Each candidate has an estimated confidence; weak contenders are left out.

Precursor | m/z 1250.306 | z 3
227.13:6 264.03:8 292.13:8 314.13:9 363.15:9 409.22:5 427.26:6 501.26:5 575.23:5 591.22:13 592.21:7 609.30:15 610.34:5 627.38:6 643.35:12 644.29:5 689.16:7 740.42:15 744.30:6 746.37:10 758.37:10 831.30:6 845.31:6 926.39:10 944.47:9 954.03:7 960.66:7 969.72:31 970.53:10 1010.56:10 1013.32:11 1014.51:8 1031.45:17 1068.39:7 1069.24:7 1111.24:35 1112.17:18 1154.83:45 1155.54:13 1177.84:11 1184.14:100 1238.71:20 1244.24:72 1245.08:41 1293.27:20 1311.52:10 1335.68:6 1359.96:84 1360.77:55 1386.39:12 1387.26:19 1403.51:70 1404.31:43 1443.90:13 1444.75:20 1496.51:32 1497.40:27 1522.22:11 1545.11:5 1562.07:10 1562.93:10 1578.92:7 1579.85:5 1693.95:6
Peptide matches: {"SLPESLMWSPSLISPSVPSTESTPSPKPGAAEAPSVK": 0.90}
Modifications: none
Molecular formula: C166H266N40O56S
Calculated mass: 3747.8917 Da
Organism: Mus musculus
Order taken from the database: S1-E4, S5-L6, S11-I13, P15-V17, P18-T23, S25-E32, A33-K37
Peak labels:
227.13 6 unknown
264.03 8 unknown
292.13 8 unknown
314.13 9 b6^2+
363.15 9 unknown
409.22 5 b4-H2O
427.26 6 b4
501.26 5 y5
575.23 5 unknown
591.22 13 unknown
592.21 7 unknown
609.30 15 b6-H2O
610.34 5 b6-H2O iso1
627.38 6 b6
643.35 12 unknown
644.29 5 unknown
689.16 7 unknown
740.42 15 b7-H2O
744.30 6 unknown
746.37 10 unknown
758.37 10 b7
831.30 6 unknown
845.31 6 unknown
926.39 10 y10 or b8-H2O
944.47 9 b8
954.03 7 unknown
960.66 7 y20-H2O^2+
969.72 31 y20^2+
970.53 10 unknown
1010.56 10 unknown
1013.32 11 unknown
1014.51 8 unknown
1031.45 17 b9
1068.39 7 unknown
1069.24 7 unknown
1111.24 35 y23^2+
1112.17 18 unknown
1154.83 45 y24^2+
1155.54 13 unknown
1177.84 11 unknown
1184.14 100 unknown
1238.71 20 y13
1244.24 72 precursor-H2O^3+
1245.08 41 unknown
1293.27 20 unknown
1311.52 10 y27^2+
1335.68 6 y14
1359.96 84 y28^2+
1360.77 55 unknown
1386.39 12 unknown
1387.26 19 unknown
1403.51 70 y29^2+
1404.31 43 unknown
1443.90 13 unknown
1444.75 20 unknown
1496.51 32 y30^2+
1497.40 27 unknown
1522.22 11 unknown
1545.11 5 unknown
1562.07 10 y31^2+
1562.93 10 unknown
1578.92 7 unknown
1579.85 5 unknown
1693.95 6 unknown

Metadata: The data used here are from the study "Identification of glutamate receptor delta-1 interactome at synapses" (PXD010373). Sample organism: Mus musculus. Conditions of this sample: strain: Swiss; material: brain synaptic membrane fraction; time: postnatal day 15; extract: immunoprecipitation, on-bead tryptic digest. Peptides were produced with trypsin as the protease. Spectra were recorded on Orbitrap Fusion Lumos using HCD fragmentation. MS2 resolution: low (0.5 m/z tolerance).